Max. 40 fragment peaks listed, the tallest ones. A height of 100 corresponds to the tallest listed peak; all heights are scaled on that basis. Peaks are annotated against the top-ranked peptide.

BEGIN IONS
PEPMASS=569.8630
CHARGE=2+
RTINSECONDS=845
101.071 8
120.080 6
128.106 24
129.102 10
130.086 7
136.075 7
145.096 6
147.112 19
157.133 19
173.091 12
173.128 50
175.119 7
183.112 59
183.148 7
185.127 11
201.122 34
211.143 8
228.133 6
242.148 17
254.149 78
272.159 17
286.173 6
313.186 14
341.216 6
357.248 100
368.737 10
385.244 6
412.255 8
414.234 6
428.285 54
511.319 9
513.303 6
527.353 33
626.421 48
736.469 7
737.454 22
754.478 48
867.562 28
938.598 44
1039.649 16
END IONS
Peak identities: 101.071 imm. Q, 129.102 y1-H2O, 130.086 y1-NH3, 145.096 TA-CO internal, 147.112 y1, 157.133 AL-CO internal, 173.091 TA internal, 173.128 a2, 183.112 b2-H2O, 183.148 PL-CO internal, 185.127 AL internal, 201.122 b2, 211.143 PL internal, 228.133 QV internal, 242.148 LQ internal, 254.149 b3-H2O, 272.159 b3, 286.173 TAL internal, 313.186 ALQ internal, 341.216 LQV internal, 357.248 y3, 385.244 b4, 412.255 ALQV internal, 414.234 TALQ internal, 428.285 y4, 511.319 y10-H2O(2+), 513.303 b5, 527.353 y5, 626.421 y6, 737.454 y7-NH3, 754.478 y7, 867.562 y8, 938.598 y9, 1039.649 y10
Candidate sequences:
  VTALQVVAPLK (confidence 0.99)
Mods: none | Elemental formula: C53H95N13O14 | Calculated mass: 1137.7121 Da | Precursor error: -0.6 ppm | Observed mass: 1137.711 Da

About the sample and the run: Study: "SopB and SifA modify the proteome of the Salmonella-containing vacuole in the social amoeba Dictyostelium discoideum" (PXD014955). The study covers Dictyostelium discoideum and Salmonella enterica subsp. enterica serovar Typhimurium str. 14028S. The study asks how the Salmonella Typhimurium effectors SopB and SifA remodel the Salmonella-containing vacuole in the amoeba Dictyostelium discoideum. Fractions enriched in the vacuoles were isolated from amoebae infected with wild-type, sopB or sifA bacteria and analysed by gel-fractionated shotgun proteomics. Conditions of this sample: fraction: gel slice 4. Digestion: trypsin. Setup: Q Exactive, HCD.